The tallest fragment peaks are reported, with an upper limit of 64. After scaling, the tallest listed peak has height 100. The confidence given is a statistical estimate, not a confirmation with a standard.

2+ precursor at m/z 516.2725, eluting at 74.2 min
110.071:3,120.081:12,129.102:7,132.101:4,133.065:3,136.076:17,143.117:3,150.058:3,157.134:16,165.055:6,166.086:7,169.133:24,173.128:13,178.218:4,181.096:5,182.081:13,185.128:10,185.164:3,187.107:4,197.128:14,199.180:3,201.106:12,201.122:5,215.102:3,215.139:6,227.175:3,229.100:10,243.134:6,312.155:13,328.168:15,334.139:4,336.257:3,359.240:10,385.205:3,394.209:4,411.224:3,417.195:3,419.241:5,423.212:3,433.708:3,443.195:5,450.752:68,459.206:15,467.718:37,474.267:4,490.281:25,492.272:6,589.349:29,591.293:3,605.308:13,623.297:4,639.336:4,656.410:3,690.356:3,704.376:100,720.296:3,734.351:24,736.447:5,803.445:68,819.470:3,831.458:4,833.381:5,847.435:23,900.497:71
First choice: MPVDVAMRL, 0.99
Modifications: none
Elemental formula: C44H78N12O12S2
Error: +0.1 ppm
Bonds covered: 7 of 8
From protein: Protein phosphatase 1 regulatory subunit 3C (PPP1R3C, Q9UQK1)
Position in protein: 20-28
Protein's organism: Homo sapiens
Neutral mass: 1030.530 Da
Residues the ladder does not order: M7-R8
Peak labels: y1 (132.101), int. PV-CO (169.133), int. VD-CO (187.107), int. PV (197.128), a2 (201.106), int. VD (215.102), b2 (229.100), int. PVD (312.155), b3 (328.168), int. VDVA (385.205), int. PVDV (411.224), y3 (419.241), b4 (443.195), y8^2+ (450.752), y4 (490.281), y5 (589.349), y6 (704.376), y7 (803.445), y8 (900.497)
Further peaks fit a co-eluting peptide: ALLEMDARL, charge 2, m/z 516.28; its peaks: b2 (185.128), y3 (359.240), y4 (474.267), y5 (605.308), y6 (734.351), y7 (847.435)

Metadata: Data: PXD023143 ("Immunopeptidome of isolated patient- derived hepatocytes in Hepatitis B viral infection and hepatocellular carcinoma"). The specimen is from Homo sapiens. The sample: extract: HLA-I bound peptides (immunoprecipitation). The samples were not digested with a protease. Fragmentation by HCD; spectra measured on Orbitrap Fusion Lumos.